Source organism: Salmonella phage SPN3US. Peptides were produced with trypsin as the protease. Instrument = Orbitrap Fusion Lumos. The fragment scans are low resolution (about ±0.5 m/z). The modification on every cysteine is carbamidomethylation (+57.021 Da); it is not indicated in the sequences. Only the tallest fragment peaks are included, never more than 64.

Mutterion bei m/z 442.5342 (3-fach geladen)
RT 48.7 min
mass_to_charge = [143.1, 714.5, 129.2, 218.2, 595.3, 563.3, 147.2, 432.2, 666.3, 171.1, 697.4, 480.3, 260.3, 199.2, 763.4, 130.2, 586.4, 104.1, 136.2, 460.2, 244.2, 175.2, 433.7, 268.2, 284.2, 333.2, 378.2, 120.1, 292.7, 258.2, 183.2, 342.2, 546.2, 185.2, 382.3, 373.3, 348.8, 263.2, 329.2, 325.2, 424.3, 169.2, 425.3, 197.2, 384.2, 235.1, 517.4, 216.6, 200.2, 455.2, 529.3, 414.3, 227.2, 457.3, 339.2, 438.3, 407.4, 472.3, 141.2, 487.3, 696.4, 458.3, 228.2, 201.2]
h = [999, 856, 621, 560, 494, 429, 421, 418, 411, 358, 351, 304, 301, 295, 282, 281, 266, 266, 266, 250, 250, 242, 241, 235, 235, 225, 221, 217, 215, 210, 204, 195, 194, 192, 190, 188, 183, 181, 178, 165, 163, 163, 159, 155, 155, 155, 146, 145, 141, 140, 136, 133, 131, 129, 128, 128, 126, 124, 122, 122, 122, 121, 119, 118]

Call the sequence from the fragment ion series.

Taking the precursor at m/z 442.5342 with its charge of 3+, we get a neutral mass of 1324.581 Da.

We read the y series from the C-terminus, starting from water plus a proton (19.018):
y1 147.2: +128.2 = K/Q
y2 218.2: +71.0 = A
y3 333.2: +115.0 = D
y4 480.3: +147.1 = F
y5 595.3: +115.0 = D
y6 666.3: +71.0 = A
y7 763.4: +97.1 = P
Last y -> MH+ (whole peptide): 562.2 = an unassigned stretch

b ladder, starting at 1.007 for a proton, read from the N-terminus:
b2 260.3: +259.3 = maybe C(+57.02) + V, or K/Q + M; order not shown
b4 432.2: +171.9 = maybe A + T, or D + G; order not shown
b5 563.3: +131.1 = M

Together the steps give (259.3 Da)(171.9 Da)MPADFDA(K/Q), with each open stretch written as its mass.

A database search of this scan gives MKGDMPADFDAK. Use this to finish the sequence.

259.3 Da is MK, whose residues add up to 259.135.
171.9 Da is GD, whose residues add up to 172.048.
The peptide's calculated mass is 1324.579 Da.

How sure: 99%
Fragment ions: 147.2 y1+; 218.2 y2+; 333.2 y3+; 480.3 y4+; 595.3 y5+; 666.3 y6+; 763.4 y7+; 382.3 y7++; 260.3 b2+; 432.2 b4+; 563.3 b5+; 129.2 y1-H2O+; 104.1 immonium M; 120.1 immonium F